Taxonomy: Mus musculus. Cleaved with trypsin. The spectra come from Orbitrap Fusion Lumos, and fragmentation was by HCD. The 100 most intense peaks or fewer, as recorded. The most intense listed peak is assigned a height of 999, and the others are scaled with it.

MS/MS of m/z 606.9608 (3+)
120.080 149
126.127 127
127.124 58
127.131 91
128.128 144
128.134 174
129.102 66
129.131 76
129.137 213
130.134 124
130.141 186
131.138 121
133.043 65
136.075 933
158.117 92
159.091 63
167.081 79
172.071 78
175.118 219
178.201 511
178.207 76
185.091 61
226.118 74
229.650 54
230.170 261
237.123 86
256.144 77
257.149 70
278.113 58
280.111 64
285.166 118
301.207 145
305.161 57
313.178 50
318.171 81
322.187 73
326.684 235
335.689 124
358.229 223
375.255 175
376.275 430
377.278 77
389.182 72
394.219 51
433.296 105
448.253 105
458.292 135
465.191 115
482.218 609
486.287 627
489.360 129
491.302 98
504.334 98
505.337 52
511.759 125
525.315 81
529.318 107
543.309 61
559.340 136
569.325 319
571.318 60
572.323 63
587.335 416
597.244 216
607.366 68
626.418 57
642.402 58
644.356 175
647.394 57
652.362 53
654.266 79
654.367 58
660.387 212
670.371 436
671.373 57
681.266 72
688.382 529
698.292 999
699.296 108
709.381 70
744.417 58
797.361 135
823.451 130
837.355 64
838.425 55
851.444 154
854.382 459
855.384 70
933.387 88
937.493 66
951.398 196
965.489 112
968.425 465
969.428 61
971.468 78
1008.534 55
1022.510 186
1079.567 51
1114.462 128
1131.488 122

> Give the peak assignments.
175.118 y1, 322.187 y2, 482.218 y3, 597.244 y4, 698.292 y5, 797.361 y6, 854.382 y7, 968.425 y8, 1131.488 y9, 301.207 b1, 358.229 b2, 486.287 b3, 587.335 b4, 688.382 b5, 851.444 b6, 965.489 b7, 1022.510 b8, 305.161 y2-NH3, 465.191 y3-NH3, 681.266 y5-NH3, 837.355 y7-NH3, 951.398 y8-NH3, 1114.462 y9-NH3, 569.325 b4-H2O, 670.371 b5-H2O, 458.292 a3, 559.340 a4, 660.387 a5, 823.451 a6, 937.493 a7, 172.071 internal NG, 278.113 internal YN, 120.080 immonium F, 133.043 immonium C(cam), 136.075 immonium Y, 230.170 tag ion, 126.127 tag reporter, 127.124 tag reporter, 127.131 tag reporter, 128.128 tag reporter, 128.134 tag reporter, 129.131 tag reporter, 129.137 tag reporter, 130.134 tag reporter, 130.141 tag reporter, 131.138 tag reporter, 671.373 b5-H2O iso1, 699.296 y5 iso1, 855.384 y7 iso1, 969.428 y8 iso1

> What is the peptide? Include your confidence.
[+229.1629]-AGQTTYNGVTDC[+57.0215]FR (very strong)